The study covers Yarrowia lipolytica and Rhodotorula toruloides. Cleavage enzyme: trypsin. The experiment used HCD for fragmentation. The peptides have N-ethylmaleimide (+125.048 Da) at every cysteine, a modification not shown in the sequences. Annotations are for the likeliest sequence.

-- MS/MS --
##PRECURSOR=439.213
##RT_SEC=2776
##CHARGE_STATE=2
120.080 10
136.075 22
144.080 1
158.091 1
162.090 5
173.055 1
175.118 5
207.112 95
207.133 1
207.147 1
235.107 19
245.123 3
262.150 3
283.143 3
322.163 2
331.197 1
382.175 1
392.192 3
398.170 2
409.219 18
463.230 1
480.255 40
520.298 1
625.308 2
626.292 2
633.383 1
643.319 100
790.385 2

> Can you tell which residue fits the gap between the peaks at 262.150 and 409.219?
Here the gap is 147.069, a match for phenylalanine (F) with its residue mass of 147.068.

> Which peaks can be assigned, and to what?
120.080 -> immonium F, 136.075 -> immonium Y, 158.091 -> y1-NH3, 175.118 -> y1, 207.112 -> a2, 235.107 -> b2, 245.123 -> y2-NH3, 262.150 -> y2, 322.163 -> y5++, 382.175 -> int FYA, 392.192 -> y3-NH3, 398.170 -> b3, 409.219 -> y3, 463.230 -> y4-NH3, 480.255 -> y4, 625.308 -> y5-H2O, 626.292 -> y5-NH3, 643.319 -> y5, 790.385 -> y6

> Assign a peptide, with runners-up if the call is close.
  SFYAFSR (confidence 99%)